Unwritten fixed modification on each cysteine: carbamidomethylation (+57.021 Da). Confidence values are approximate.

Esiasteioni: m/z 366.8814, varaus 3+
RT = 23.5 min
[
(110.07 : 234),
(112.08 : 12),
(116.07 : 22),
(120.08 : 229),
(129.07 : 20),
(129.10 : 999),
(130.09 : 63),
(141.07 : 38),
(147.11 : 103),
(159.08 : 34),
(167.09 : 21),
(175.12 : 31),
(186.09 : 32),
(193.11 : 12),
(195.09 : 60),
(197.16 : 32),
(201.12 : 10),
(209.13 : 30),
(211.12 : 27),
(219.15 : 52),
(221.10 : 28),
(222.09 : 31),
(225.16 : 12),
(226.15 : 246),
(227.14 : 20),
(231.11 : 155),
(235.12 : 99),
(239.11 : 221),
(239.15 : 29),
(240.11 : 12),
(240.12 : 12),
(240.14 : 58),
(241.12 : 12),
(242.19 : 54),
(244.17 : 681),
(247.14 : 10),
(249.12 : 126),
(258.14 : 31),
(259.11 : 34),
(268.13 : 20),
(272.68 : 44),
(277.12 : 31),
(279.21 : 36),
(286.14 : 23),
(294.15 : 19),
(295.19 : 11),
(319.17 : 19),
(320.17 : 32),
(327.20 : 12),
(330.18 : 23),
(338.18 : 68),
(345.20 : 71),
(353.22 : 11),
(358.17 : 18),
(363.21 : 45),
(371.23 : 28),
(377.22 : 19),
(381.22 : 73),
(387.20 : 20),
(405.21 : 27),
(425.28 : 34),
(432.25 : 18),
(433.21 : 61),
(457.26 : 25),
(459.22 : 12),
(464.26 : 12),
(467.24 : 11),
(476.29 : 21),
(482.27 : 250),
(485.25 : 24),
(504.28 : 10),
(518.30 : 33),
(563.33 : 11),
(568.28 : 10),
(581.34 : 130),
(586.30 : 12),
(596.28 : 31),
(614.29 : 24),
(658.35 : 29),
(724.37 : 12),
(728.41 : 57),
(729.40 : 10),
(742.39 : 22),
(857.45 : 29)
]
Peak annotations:
y1+	147.11
y2+	244.17
y3+	381.22
y4+	482.27
y5+	581.34
y6+	728.41
y7+	857.45
b2+	242.19
b3+	371.23
b4+	518.30
y1-H2O+	129.10
y1-NH3+	130.09
y2-H2O+	226.15
y2-NH3+	227.14
y3-H2O+	363.21
y4-H2O+	464.26
y5-H2O+	563.33
b2-NH3+	225.16
b3-H2O+	353.22
int. VTH-H2O	320.17
int. VTH	338.18
int. KEF-H2O	387.20
int. KEF	405.21
int. FVTH	485.25
int. KEFV	504.28
immonium H	110.07
immonium F	120.08
Top hit: LKEFVTHPK - 99%
Mods: none
Formula: C52H83N13O13
Species: Homo sapiens

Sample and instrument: The sample was obtained from Homo sapiens. Fragment ions were generated by HCD.